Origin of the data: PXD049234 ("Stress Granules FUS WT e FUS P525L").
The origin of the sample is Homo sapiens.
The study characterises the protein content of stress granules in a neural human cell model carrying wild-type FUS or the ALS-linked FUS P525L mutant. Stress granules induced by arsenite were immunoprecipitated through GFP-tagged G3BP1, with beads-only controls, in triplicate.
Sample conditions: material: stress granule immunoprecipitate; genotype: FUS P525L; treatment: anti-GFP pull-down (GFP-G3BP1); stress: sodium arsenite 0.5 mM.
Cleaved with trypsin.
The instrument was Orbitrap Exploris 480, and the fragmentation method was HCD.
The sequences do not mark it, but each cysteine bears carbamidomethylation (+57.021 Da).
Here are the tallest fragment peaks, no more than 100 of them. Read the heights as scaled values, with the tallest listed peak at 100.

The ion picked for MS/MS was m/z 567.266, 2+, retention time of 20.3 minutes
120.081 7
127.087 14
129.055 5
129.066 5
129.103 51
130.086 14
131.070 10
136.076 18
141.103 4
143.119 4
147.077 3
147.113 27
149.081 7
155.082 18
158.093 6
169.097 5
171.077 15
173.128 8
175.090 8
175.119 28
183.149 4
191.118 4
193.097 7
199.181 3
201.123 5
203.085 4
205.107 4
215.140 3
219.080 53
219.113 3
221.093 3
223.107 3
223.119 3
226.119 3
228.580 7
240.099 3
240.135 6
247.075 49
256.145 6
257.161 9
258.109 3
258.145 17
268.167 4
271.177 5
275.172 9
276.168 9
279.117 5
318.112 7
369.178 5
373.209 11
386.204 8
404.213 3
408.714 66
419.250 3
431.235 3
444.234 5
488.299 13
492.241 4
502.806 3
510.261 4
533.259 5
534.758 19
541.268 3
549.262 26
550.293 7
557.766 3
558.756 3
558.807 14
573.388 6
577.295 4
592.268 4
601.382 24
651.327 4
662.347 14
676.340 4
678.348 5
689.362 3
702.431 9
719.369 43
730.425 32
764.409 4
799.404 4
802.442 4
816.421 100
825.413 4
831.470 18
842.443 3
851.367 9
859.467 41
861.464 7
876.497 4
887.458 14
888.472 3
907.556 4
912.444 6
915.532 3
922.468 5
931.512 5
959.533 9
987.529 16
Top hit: DMAPGLGSETR 0.99
PTMs: none | Molecular formula: C45H76N14O18S | Monoisotopic mass: 1132.5183 Da | Protein match: GATOR2 complex protein WDR24 (WDR24, Q96S15) | Residues: 489-499 | Organism: Homo sapiens | Measured neutral mass: 1132.517 Da
Interpreted peaks: 816.42 is y8, 408.71 is y8^2, 219.08 is a2, 247.08 is b2, 719.37 is y7, 175.12 is y1, 549.26 is y5, 258.15 is LGS internal, 662.35 is y6, 887.46 is y9, 276.17 is y2, 318.11 is b3, 240.14 is LGS-H2O internal, 158.09 is y1-NH3, 444.23 is y9^2, 268.17 is PGL internal, 492.24 is y4, 558.76 is prec-NH3^2, 226.12 is APG internal
Probable co-eluting peptide: RAFLIEEQK (2+, m/z 567.32): 147.11 is y1, 275.17 is y2, 404.21 is y3, 488.30 is b4, 533.26 is y4, 601.38 is b5, 730.43 is b6, 859.47 is b7, 987.53 is b8